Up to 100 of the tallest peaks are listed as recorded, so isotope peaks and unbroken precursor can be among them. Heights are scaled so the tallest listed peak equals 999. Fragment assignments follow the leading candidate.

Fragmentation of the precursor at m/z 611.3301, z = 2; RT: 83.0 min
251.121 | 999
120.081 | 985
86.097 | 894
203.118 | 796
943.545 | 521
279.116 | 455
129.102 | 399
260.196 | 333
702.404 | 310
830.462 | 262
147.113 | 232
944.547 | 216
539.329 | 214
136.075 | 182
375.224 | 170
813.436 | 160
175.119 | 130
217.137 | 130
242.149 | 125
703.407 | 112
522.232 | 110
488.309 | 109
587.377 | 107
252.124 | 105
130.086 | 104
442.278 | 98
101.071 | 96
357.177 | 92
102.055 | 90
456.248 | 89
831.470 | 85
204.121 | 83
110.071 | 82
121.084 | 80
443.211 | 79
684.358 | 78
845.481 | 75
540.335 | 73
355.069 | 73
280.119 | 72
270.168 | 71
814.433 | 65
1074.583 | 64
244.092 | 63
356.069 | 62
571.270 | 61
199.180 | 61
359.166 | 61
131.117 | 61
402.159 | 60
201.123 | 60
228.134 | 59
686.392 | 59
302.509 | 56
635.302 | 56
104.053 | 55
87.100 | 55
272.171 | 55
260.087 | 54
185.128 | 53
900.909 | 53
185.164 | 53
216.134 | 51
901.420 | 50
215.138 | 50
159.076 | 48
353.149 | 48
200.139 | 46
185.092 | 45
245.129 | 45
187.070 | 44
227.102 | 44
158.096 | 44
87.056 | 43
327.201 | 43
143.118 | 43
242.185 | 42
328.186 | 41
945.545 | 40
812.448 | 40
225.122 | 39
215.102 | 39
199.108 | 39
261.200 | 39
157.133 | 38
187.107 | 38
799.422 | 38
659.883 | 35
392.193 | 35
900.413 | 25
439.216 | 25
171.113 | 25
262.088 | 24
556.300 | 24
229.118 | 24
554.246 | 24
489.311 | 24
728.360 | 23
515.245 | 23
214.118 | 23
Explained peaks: 147.113 [y1] | 260.196 [y2] | 375.224 [y3] | 488.309 [y4] | 587.377 [y5] | 702.404 [y6] | 830.462 [y7] | 943.545 [y8] | 1074.583 [y9] | 279.116 [b2] | 129.102 [y1-H2O] | 130.086 [y1-NH3] | 242.185 [y2-H2O] | 812.448 [y7-H2O] | 813.436 [y7-NH3] | 251.121 [a2] | 187.107 [internal DV-CO] | 201.123 [internal ID-CO] | 215.102 [internal DV] | 217.137 [internal ML-CO] | 229.118 [internal ID] | 242.149 [internal LQ] | 244.092 [internal QD] | 245.129 [internal ML] | 328.186 [internal DVI] | 357.177 [internal LQD] | 443.211 [internal DVID] | 456.248 [internal LQDV] | 86.097 [imm. L/I] | 101.071 [imm. Q] | 104.053 [imm. M] | 120.081 [imm. F] | 87.100 [imm. L/I M+1] | 121.084 [imm. F M+1] | 252.124 [a2 M+1] | 261.200 [y2 M+1] | 280.119 [b2 M+1] | 489.311 [y4 M+1] | 703.407 [y6 M+1] | 814.433 [y7-NH3 M+1] | 831.470 [y7 M+1] | 944.547 [y8 M+1] | 945.545 [y8 M+2]
Rank 1: FMLQDVIDLK
Certainty: 0.99
Could also be: none
Mods: none | Molecular formula: C56H92N12O16S | Theoretical neutral mass: 1220.6475 Da | Precursor error: -1.5 ppm | Cleavages seen: 9 of 9 | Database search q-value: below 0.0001 | Taxon: Nasonia vitripennis | Neutral mass: 1220.646 Da

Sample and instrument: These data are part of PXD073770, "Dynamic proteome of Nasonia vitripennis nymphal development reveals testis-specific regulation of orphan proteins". The sample was obtained from Nasonia vitripennis. Cleavage enzyme: trypsin. Instrument = Q Exactive HF.